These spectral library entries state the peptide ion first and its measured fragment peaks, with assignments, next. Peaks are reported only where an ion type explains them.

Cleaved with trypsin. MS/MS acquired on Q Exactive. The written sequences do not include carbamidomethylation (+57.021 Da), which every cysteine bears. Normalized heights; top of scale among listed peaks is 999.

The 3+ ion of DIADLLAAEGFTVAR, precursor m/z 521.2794
115.087	33	int AA-CO
120.081	237	imm(F)
143.082	43	int AA
157.134	19	int IA-CO
173.093	49	int AE-CO
175.119	118	y1
185.129	38	int IA
187.072	34	int AD
199.181	34	int LL-CO
201.088	80	int AE
201.124	999	a2
227.176	41	int LL
229.118	262	b2
246.157	120	y2
258.109	40	int AEG
272.124	19	int AAE
272.161	29	a3
297.177	29	y5++
300.156	267	b3
306.145	23	int GFT
316.680	46	y6-H2O++
342.202	58	int DLL
345.225	148	y3
413.240	100	int IADL
415.183	155	b4
446.273	341	y4
500.275	37	a5
510.252	24	b5-H2O
528.266	118	b5
593.342	152	y5
632.353	28	y6-H2O
641.351	70	b6
650.363	579	y6
712.389	67	b7
761.396	63	y7-H2O
779.406	250	y7
832.434	31	y8-H2O
850.443	240	y8
903.472	37	y9-H2O
921.480	261	y9
1034.565	53	y10
Confidence in the match: firm, 99%

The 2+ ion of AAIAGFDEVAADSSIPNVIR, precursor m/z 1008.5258
175.119	210	y1
211.144	34	int IP
242.149	27	int IAG
256.166	280	b3
276.135	30	int AGF
288.203	59	y2
327.203	41	b4
356.229	42	a5
384.223	41	b5
391.161	57	int AGFD
581.341	31	y5-NH3
598.369	999	y5
711.458	41	y6
775.369	56	b8
798.485	97	y7
874.432	97	b9
885.520	334	y8
1000.548	272	y9
1071.583	448	y10
1142.621	794	y11
1241.695	306	y12
1370.729	164	y13
1485.768	300	y14
1632.821	94	y15
1689.847	293	y16
1760.872	98	y17
Confidence in the match: firm, 99%

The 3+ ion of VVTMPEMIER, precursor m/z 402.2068
84.045	142	imm(E-H2O)
86.097	999	imm(L/I)
102.056	208	imm(E)
104.054	458	imm(M)
171.150	240	a2
173.130	105	int VT-CO
175.120	437	y1
199.146	205	b2
201.125	45	int VT
227.105	170	int PE
282.183	168	b3-H2O
300.194	419	b3
304.163	213	y2
378.691	49	y6-H2O++
387.699	156	y6++
413.226	77	b4-H2O
417.247	428	y3
548.291	451	y4
659.320	130	y5-H2O
774.386	233	y6
Confidence in the match: firm, 99%

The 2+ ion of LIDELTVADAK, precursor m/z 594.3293
84.082	72	imm(K-NH3)
86.097	999	imm(L/I)
129.103	122	y1-H2O
147.113	87	y1
199.181	893	a2
218.151	141	y2
227.176	183	b2
333.178	79	y3
342.204	70	b3
358.162	83	int IDE
404.216	108	y4
503.284	83	y5
604.337	152	y6
717.421	117	y7
846.457	89	y8
961.487	598	y9
Confidence in the match: firm, 99%

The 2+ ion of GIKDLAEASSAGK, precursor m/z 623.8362
86.097	136	imm(L/I)
129.103	999	y1-H2O
130.087	43	y1-NH3
143.119	229	a2
147.114	74	y1
171.113	65	b2
204.135	125	y2
275.173	56	y3
357.217	45	int IKD
362.206	50	y4
414.238	142	b4
449.239	58	y5
520.273	103	y6
527.325	72	b5
530.271	42	y11-NH3++
538.786	522	y11++
649.316	123	y7
720.356	295	y8
833.442	189	y9
948.467	422	y10
1076.566	101	y11
Confidence in the match: firm, 99%